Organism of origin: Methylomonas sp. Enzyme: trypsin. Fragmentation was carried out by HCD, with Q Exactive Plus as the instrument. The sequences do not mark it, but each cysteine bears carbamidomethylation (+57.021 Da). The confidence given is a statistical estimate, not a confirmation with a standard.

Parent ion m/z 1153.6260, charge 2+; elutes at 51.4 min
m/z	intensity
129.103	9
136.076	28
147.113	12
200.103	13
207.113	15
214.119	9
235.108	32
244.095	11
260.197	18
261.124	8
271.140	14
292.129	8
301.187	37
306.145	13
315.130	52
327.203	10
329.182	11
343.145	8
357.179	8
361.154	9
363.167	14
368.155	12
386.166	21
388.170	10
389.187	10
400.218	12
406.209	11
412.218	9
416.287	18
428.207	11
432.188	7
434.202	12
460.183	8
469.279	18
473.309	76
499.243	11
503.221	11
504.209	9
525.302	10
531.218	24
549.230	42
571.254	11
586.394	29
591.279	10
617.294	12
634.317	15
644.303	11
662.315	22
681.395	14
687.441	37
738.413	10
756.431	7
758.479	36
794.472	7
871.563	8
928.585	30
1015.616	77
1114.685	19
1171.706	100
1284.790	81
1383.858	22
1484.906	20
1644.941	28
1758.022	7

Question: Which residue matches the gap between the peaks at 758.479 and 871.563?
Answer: The separation is 113.084, consistent with leucine or isoleucine (L/I) at residue mass 113.084.

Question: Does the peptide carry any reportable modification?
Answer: No reportable modification.

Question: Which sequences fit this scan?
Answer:
1) YAAGADICTVLGVSGLATIGGVIK (secure)

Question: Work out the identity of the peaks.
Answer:
147.11 y(1)
260.20 y(2)
416.29 y(4)
473.31 y(5)
586.39 y(6)
687.44 y(7)
758.48 y(8)
871.56 y(9)
928.59 y(10)
1015.62 y(11)
1114.69 y(12)
1171.71 y(13)
1284.79 y(14)
1383.86 y(15)
1484.91 y(16)
1644.94 y(17)
1758.02 y(18)
235.11 b(2)
306.15 b(3)
363.17 b(4)
434.20 b(5)
549.23 b(6)
662.32 b(7)
129.10 y(1)-18
531.22 b(6)-18
644.30 b(7)-18
207.11 a(2)
406.21 a(5)
634.32 a(7)
200.10 int AAG
214.12 int GGV
244.10 int GAD
271.14 int AAGA
315.13 int AGAD
327.20 int IGGV
329.18 int SGLA
343.15 int CTV-18
357.18 int GADI
361.15 int CTV
460.18 int ADIC
136.08 imm. Y